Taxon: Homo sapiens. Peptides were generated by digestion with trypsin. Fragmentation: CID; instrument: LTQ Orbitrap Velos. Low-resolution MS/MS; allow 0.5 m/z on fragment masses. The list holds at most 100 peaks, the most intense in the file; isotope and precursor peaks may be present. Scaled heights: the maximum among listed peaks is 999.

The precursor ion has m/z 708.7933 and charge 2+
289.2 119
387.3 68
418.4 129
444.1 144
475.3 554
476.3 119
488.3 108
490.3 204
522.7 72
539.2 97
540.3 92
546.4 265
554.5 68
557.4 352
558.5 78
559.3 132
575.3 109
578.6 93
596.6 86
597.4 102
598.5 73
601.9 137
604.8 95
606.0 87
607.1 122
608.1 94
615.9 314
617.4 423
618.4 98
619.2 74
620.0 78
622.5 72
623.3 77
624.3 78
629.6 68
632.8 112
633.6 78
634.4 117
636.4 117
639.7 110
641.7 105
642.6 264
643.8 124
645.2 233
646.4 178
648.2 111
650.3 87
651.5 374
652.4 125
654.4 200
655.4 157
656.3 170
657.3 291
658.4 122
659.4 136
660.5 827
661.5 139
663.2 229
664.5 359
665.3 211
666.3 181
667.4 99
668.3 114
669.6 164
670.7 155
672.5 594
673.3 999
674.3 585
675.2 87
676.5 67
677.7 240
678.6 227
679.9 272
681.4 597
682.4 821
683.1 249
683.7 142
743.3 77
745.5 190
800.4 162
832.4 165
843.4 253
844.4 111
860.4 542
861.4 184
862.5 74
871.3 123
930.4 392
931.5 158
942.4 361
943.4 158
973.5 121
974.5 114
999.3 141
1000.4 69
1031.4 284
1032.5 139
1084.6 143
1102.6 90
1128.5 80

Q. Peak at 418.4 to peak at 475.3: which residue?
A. A residue mass of 57.0, that of glycine (G), matches the observed gap of 56.9.

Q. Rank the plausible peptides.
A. DAQELY(ph)AAGENR (confidence 0.99)

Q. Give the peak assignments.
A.
  289.2 y2
  418.4 y3
  475.3 y4
  546.4 y5
  617.4 y6
  860.4 y7
  973.5 y8
  1102.6 y9
  615.9 y10++
  651.5 y11++
  444.1 b4
  557.4 b5
  800.4 b6
  871.3 b7
  942.4 b8
  1128.5 b10
  476.3 y4 iso1
  558.5 b5 iso1
  618.4 y6 iso1
  861.4 y7 iso1
  943.4 b8 iso1